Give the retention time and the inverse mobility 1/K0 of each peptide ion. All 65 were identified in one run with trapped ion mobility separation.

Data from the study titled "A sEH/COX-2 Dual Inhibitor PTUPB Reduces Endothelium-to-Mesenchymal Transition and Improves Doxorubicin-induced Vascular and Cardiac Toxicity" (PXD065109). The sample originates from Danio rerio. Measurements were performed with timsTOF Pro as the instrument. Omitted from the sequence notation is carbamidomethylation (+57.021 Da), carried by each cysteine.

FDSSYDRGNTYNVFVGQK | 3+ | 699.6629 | 64.7 min | 0.837
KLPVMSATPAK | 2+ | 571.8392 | 27.8 min | 0.857
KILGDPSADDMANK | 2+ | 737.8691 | 61.2 min | 0.975
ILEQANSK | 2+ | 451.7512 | 19.0 min | 0.754
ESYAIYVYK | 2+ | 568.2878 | 56.1 min | 0.865
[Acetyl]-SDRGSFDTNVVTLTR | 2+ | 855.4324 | 56.0 min | 1.060
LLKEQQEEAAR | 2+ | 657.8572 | 19.8 min | 0.952
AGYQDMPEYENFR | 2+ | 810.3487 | 53.1 min | 0.998
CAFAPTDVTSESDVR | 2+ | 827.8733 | 49.7 min | 1.029
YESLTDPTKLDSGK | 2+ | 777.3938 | 58.1 min | 1.008
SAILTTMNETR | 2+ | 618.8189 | 31.6 min | 0.886
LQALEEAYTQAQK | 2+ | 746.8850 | 51.6 min | 0.972
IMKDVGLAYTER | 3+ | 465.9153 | 67.7 min | 0.766
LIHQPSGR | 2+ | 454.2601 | 18.2 min | 0.789
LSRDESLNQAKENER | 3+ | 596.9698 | 19.9 min | 0.843
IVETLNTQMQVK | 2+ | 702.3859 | 51.8 min | 0.947
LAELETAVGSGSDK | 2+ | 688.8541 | 48.4 min | 0.932
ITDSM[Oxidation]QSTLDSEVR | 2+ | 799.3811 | 40.6 min | 0.987
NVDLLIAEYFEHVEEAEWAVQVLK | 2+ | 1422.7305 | 68.9 min | 1.476
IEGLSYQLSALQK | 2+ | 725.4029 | 61.1 min | 0.981
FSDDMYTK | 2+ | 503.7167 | 26.0 min | 0.811
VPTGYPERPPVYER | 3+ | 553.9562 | 63.0 min | 0.794
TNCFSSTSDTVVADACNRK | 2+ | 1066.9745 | 57.7 min | 1.165
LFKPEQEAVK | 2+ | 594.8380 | 25.6 min | 0.930
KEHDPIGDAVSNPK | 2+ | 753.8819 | 23.1 min | 0.994
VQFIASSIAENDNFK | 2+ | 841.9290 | 60.8 min | 1.069
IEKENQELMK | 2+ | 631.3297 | 21.6 min | 0.927
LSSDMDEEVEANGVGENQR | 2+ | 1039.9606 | 41.0 min | 1.101
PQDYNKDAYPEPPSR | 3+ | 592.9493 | 56.6 min | 0.803
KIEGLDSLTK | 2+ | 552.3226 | 31.3 min | 0.844
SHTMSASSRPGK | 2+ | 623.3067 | 15.7 min | 0.894
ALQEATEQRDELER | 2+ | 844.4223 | 24.6 min | 1.047
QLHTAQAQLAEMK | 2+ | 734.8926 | 27.9 min | 1.001
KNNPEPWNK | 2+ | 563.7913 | 21.7 min | 0.819
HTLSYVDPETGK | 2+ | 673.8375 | 26.4 min | 0.920
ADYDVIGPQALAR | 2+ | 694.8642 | 57.8 min | 0.947
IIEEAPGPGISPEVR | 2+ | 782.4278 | 53.9 min | 0.997
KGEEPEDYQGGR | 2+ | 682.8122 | 18.5 min | 0.900
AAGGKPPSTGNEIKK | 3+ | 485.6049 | 17.8 min | 0.788
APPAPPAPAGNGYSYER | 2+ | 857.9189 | 42.5 min | 1.024
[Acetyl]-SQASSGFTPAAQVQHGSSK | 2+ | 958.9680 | 40.9 min | 1.146
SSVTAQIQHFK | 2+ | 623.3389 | 29.1 min | 0.914
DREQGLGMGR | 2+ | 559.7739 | 21.5 min | 0.843
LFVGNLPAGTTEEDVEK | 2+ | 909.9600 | 57.9 min | 1.094
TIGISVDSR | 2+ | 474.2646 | 29.7 min | 0.803
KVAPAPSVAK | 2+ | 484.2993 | 19.7 min | 0.791
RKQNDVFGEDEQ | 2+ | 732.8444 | 23.0 min | 0.935
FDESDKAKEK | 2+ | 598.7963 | 15.4 min | 0.886
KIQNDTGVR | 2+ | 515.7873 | 17.0 min | 0.798
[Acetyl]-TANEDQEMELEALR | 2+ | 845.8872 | 44.3 min | 1.034
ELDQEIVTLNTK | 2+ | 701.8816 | 55.1 min | 0.953
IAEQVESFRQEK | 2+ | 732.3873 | 26.3 min | 0.997
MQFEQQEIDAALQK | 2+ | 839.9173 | 56.3 min | 1.054
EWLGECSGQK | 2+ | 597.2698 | 27.1 min | 0.866
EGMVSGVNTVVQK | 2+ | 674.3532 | 47.9 min | 0.926
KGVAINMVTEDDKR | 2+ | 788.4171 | 27.4 min | 1.022
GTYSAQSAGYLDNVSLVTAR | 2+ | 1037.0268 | 58.3 min | 1.161
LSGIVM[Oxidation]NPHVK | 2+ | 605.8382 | 26.4 min | 0.923
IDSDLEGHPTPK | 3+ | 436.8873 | 23.2 min | 0.753
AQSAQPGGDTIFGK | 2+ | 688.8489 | 30.9 min | 0.919
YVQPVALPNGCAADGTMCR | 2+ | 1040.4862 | 53.1 min | 1.130
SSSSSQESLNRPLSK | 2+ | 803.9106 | 22.1 min | 1.027
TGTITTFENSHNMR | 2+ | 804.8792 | 28.4 min | 1.029
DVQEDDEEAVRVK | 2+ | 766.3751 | 24.0 min | 1.010
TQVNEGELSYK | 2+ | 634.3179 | 26.4 min | 0.889